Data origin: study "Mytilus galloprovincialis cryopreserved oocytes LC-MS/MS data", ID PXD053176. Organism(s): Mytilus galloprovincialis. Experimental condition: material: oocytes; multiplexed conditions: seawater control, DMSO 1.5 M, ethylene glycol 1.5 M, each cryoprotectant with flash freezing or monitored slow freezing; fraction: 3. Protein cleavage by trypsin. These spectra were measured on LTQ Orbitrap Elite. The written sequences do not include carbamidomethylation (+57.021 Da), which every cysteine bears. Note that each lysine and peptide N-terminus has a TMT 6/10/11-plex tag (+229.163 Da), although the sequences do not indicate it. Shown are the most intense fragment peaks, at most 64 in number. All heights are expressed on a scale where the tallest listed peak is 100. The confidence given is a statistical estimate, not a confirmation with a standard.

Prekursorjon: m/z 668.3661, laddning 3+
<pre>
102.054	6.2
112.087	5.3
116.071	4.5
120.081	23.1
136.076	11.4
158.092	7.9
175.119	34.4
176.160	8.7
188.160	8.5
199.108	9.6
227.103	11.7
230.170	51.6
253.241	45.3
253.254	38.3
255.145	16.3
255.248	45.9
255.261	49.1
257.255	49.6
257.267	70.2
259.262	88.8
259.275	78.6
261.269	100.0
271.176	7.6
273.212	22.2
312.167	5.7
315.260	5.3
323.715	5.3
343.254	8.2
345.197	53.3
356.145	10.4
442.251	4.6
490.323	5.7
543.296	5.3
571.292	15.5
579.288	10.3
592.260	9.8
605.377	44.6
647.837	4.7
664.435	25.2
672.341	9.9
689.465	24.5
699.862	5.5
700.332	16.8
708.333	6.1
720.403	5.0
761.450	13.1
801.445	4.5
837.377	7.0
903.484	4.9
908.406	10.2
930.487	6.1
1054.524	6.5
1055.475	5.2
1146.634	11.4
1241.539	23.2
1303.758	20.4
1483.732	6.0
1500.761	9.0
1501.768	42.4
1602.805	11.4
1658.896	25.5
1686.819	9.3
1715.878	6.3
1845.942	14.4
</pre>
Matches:
1. DPEEPEKDFGLLR	very strong, 99%
Mods: only the fixed ones
Elemental formula: C84[13C]8H145N19[15N]2O28
Cleavages seen: 9 of 12
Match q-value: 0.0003
Protein match: Small subunit ribosomal protein S27 (MGAL_10B079968, A0A8B6C2W0)
Residues: 309-321
Taxon: Mytilus galloprovincialis
Observed mass: 2002.076 Da
Interpreted peaks: 345.197 = b1 | 230.170 = intact tag | 605.377 = y5 | 175.119 = y1 | 1658.896 = y12 | 120.081 = F immonium | 1303.758 = y9 | 700.332 = b4 | 571.292 = b3 | 1602.805 = b10 | 356.145 = int PEE | 672.341 = a4 | 158.092 = y1-17 | 271.176 = y2-17 | 1715.878 = b11 | 102.054 = E immonium | 699.862 = b8^2+ | 112.087 = R-17 immonium | 543.296 = a3 | 720.403 = y6 | 442.251 = b2